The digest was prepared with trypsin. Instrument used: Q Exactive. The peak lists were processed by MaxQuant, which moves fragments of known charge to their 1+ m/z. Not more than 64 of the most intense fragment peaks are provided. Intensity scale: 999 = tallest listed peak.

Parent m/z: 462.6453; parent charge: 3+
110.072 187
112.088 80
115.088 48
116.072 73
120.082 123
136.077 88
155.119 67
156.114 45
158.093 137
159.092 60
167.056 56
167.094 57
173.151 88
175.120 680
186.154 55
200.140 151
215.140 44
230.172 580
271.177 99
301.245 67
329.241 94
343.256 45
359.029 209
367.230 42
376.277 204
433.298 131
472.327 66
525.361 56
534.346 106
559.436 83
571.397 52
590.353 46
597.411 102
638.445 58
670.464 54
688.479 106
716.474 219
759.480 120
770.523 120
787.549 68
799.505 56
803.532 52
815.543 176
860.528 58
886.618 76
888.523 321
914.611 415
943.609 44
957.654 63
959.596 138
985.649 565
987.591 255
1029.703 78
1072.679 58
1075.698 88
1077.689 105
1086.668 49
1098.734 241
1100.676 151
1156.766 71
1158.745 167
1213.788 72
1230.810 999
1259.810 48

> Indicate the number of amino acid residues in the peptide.
Peptide length = 8 residues.

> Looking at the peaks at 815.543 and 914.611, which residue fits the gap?
Peak-to-peak difference 99.068; matches valine (V), residue mass 99.068.

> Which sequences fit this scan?
(tmt)-K(tmt)EVVALLR
Assignment confidence: almost certain

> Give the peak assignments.
imm. R-NH3: 112.088
y1-NH3: 158.093
y1: 175.120
whole tag: 230.172
y2-NH3: 271.177
y4: 472.327
a1: 559.436
y5: 571.397
b7-H2O++: 597.411
y6: 670.464
a2: 688.479
b2: 716.474
a3: 787.549
y7: 799.505
b3: 815.543
a4: 886.618
b4: 914.611
a5: 957.654
b5: 985.649
b6: 1098.734